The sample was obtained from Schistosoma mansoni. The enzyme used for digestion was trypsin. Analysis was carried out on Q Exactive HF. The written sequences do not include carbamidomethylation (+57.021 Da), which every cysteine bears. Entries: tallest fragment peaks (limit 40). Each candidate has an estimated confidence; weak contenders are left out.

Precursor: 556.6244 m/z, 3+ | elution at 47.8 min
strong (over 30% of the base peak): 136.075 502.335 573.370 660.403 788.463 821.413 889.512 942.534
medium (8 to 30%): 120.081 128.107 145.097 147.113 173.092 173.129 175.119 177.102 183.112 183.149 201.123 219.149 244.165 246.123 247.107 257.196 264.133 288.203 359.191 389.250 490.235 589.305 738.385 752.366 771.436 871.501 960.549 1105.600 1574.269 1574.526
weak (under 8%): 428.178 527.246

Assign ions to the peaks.
175.119 -> y1, 288.203 -> y2, 389.250 -> y3, 502.335 -> y4, 573.370 -> y5, 660.403 -> y6, 788.463 -> y7, 889.512 -> y8, 960.549 -> y9, 201.123 -> b2, 771.436 -> y7-NH3, 871.501 -> y8-H2O, 942.534 -> y9-H2O, 1105.600 -> y10-H2O, 183.112 -> b2-H2O, 527.246 -> b6-H2O, 173.129 -> a2, 244.165 -> a3, 145.097 -> internal TA-CO, 173.092 -> internal TA, 136.075 -> Y immonium

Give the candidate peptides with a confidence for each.
VTADGTYATQSALTLR
Estimated probability: 99%

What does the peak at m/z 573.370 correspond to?
The signal at m/z 573.370 is annotated y5: the last 5 residues (ALTLR), charge 1+.

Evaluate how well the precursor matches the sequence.
Computed m/z 556.6248, giving -0.7 ppm error.